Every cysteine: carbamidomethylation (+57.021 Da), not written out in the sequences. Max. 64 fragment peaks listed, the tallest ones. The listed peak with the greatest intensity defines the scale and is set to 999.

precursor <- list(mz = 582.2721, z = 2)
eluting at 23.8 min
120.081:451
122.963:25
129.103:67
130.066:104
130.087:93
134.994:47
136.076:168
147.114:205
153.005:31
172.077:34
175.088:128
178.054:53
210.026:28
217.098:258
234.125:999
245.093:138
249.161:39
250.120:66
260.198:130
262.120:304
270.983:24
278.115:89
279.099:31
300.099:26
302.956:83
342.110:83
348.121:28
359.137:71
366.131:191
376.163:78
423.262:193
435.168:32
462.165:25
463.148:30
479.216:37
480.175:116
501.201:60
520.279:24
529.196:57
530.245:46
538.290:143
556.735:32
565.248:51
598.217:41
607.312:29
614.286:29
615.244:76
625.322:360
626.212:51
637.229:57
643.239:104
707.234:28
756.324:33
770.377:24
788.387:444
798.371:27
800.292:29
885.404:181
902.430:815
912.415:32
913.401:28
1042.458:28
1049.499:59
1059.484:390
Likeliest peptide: NFNYSDYIK [99%]
Formula: C54H74N12O17
Calculated monoisotopic mass: 1162.5295 Da
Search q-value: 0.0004
Observed mass: 1162.530 Da
Order not fixed by the main ion series: none
Annotation: imm(F) = 120.08; y1-18 = 129.10; y1-17 = 130.09; imm(Y) = 136.08; y1 = 147.11; a2 = 234.13; b2-17 = 245.09; int(NY-28) = 250.12; y2 = 260.20; b2 = 262.12; int(NY) = 278.12; int(DY) = 279.10; int(YSD-18) = 348.12; b3-17 = 359.14; int(YSD) = 366.13; b3 = 376.16; y3 = 423.26; int(SDYI) = 479.22; int(NYSD) = 480.18; y4-18 = 520.28; int(YSDY) = 529.20; y4 = 538.29; y5-18 = 607.31; y5 = 625.32; y6-18 = 770.38; y6 = 788.39; y7-17 = 885.40; y7 = 902.43; y8 = 1049.50

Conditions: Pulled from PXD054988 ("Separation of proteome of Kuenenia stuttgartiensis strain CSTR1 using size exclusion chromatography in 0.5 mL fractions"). The sample under study is from Candidatus Kuenenia stuttgartensis. Sample conditions: run type: fraction series; strain: CSTR1; material: cell extract; extract: size exclusion fraction F18 (0.5 mL); fraction: F18. Digestion enzyme: trypsin. Acquired on Orbitrap Fusion with HCD.